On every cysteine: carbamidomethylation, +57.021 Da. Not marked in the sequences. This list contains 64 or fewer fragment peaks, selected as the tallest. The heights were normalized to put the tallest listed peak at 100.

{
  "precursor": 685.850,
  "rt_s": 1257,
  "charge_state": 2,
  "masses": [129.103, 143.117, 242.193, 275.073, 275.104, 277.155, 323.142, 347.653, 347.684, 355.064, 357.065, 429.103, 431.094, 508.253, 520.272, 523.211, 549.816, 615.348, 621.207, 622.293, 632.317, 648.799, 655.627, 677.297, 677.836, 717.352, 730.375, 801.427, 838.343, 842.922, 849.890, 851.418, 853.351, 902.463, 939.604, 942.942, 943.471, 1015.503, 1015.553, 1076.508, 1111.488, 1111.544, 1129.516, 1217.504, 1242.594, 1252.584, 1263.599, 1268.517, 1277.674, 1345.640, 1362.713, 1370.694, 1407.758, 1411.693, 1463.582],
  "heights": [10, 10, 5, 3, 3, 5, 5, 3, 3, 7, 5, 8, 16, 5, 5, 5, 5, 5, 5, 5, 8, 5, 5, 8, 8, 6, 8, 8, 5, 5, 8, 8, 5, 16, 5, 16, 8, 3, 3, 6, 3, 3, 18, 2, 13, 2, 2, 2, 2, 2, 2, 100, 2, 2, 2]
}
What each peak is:
mz,ion
851.418,y7
1129.516,y9 +YD
1242.594,y10 +L
520.272,b4
1111.488,y9-18
1370.694,precursor
Peptide: KLYDFETELGR (prob. 90%)
Mods: none | Matched intensity: 35% | Bond coverage: 3 of 10 | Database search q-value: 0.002 | Observed mass: 1369.685 Da | Stretches of unproven order: Y3-D4, F5-R11

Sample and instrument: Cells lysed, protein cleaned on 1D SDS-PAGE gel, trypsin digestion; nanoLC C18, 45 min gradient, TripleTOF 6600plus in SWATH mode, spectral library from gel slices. Experimental condition: organism: Schwanniomyces etchellsii; strain: CECT 11406; material: yeast cells. The proteins were cleaved with trypsin. Note that the instrument was TripleTOF 6600+.